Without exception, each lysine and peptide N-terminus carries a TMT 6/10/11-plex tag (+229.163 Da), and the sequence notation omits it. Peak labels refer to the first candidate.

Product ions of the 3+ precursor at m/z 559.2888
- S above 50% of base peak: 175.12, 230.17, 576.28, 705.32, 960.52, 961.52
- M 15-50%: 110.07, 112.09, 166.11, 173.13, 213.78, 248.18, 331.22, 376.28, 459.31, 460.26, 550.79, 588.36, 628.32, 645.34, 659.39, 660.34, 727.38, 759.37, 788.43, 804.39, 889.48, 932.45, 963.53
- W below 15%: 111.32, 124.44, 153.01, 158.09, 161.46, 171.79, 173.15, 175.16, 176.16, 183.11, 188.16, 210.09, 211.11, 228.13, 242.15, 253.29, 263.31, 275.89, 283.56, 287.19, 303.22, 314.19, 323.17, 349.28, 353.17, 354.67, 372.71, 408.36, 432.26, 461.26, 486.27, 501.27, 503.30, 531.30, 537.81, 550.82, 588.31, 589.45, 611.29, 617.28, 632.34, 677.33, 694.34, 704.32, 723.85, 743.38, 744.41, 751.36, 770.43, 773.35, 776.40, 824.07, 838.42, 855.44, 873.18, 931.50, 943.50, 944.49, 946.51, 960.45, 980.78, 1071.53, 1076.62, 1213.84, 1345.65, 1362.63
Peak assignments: R-NH3 immonium at 112.09; y1-NH3 at 158.09; y2²⁺ at 166.11; y1 at 175.12; whole tag at 230.17; y2-NH3 at 314.19; y5²⁺ at 323.17; y2 at 331.22; y6²⁺ at 372.71; y3 at 460.26; b3 at 461.26; y8²⁺ at 486.27; y9²⁺ at 550.79; b4 at 576.28; y5-NH3 at 628.32; y5 at 645.34; a5 at 677.33; b5 at 705.32; y6-NH3 at 727.38; y6 at 744.41; a6 at 776.40; b6 at 804.39; y7-NH3 at 855.44; b7 at 932.45; b11 at 1345.65
First choice: SGSDEVQVGQERR - near certain
PTMs: only the fixed ones
Formula: C64[13C]4H115N22[15N]O26
Calculated monoisotopic mass: 1674.8488 Da
Mass error: -2.5 ppm
Intensity explained: 45%
Backbone bonds with an ion: 9 of 12
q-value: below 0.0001
Taxon: Equus caballus
Observed mass: 1674.845 Da
Residues whose order the peaks leave open: S1-S3, G9-Q10

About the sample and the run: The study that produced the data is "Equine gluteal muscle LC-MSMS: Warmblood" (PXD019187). Sample organism: Equus caballus. Recorded for this sample: strain: Warmblood; material: gluteus medius muscle; mixed groups: myofibrillar myopathy and control horses in one TMT10 set; extract: RIPA buffer protein extract, tryptic peptides. Digestion was done with trypsin. Note that the instrument was Q Exactive HF.